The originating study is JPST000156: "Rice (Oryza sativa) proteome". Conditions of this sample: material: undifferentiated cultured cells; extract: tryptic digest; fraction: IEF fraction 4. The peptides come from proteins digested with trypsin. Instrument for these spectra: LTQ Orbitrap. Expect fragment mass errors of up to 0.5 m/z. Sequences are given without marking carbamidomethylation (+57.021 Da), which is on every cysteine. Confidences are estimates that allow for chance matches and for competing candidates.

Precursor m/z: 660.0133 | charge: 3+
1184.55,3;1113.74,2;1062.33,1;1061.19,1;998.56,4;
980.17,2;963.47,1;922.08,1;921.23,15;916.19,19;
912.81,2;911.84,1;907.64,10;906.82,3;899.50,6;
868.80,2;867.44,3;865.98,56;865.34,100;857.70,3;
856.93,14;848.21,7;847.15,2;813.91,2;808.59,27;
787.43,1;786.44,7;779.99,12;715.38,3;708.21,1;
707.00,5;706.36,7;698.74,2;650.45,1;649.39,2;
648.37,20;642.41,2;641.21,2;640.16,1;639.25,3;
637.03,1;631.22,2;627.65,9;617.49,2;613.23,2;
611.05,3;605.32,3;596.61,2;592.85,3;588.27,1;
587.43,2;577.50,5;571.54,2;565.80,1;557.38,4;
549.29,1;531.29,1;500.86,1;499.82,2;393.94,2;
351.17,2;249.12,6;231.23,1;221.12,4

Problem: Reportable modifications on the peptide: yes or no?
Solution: None.

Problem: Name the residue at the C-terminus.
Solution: K = lysine.

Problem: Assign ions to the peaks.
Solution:
- 351.17: y3
- 715.38: y6
- 786.44: y7
- 899.50: y8
- 998.56: y9
- 499.82: y9^2
- 1113.74: y10
- 557.38: y10^2
- 1184.55: y11
- 592.85: y11^2
- 706.36: y13^2
- 779.99: y14^2
- 808.59: y15^2
- 916.19: y17^2
- 249.12: b2
- 221.12: a2
- 856.93: y16-17^2 or y16-18^2
- 865.34: b8 or y16^2
- 907.64: b17-18^2 or y17-17^2
- 787.43: y7 isotope

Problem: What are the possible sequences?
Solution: FTNGFNLADVIAQHVGFK
Estimated probability: 0.99

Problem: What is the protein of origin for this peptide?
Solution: GDSL-like Lipase/Acylhydrolase family protein, expressed (LOC_Os12g37910, Q2QNG3), residues 93 to 110; it is shared, with other genes numbering 1.

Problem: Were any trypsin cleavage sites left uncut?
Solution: No missed sites.

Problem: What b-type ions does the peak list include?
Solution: b2.